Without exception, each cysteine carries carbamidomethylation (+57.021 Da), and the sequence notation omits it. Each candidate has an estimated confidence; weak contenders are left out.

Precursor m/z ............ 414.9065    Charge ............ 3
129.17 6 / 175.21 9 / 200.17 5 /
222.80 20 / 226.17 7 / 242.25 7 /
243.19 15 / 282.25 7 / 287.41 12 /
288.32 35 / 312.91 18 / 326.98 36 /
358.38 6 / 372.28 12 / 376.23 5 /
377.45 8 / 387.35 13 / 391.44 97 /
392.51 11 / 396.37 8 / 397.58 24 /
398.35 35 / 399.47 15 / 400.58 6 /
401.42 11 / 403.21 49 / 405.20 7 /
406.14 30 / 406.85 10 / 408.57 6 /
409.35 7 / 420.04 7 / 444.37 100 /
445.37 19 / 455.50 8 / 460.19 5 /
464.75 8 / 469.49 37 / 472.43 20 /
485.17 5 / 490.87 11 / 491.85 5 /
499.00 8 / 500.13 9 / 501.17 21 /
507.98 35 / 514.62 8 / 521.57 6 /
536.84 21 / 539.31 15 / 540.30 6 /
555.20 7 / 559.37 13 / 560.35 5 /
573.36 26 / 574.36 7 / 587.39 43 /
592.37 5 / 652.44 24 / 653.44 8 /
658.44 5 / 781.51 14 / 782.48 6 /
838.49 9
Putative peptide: EVAKELEGVIR (very strong)
Modifications: none | Molecular formula: C54H95N15O18 | Precursor error: -0.2 ppm | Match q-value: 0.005 | Observed mass: 1241.698 Da | Stretches of unproven order: E5-L6
Labelled peaks: y1 at 175.21, y2 at 288.32, y3 at 387.35, y4 at 444.37, y4^2 at 222.80, y5 at 573.36, y5^2 at 287.41, y7^2 at 408.57, y8^2 at 472.43, y9^2 at 507.98, y10^3 at 372.28, b3-H2O at 282.25, b5-H2O at 539.31, b6-H2O at 652.44, b6-H2O^2 at 326.98, b7-H2O at 781.51, b7-H2O^2 at 391.44, b8-H2O at 838.49, b9-H2O^2 at 469.49, y4 isotope at 445.37, b5-H2O isotope at 540.30, y5 isotope at 574.36, b6-H2O isotope at 653.44

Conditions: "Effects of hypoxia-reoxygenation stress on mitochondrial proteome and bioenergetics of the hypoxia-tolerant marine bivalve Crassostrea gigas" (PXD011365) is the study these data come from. The sample is from Magallana gigas. The sample: material: gill mitochondria; extract: phosphoprotein-enriched mitochondrial proteins. The digest was prepared with trypsin. Fragment tolerance: 0.5 m/z.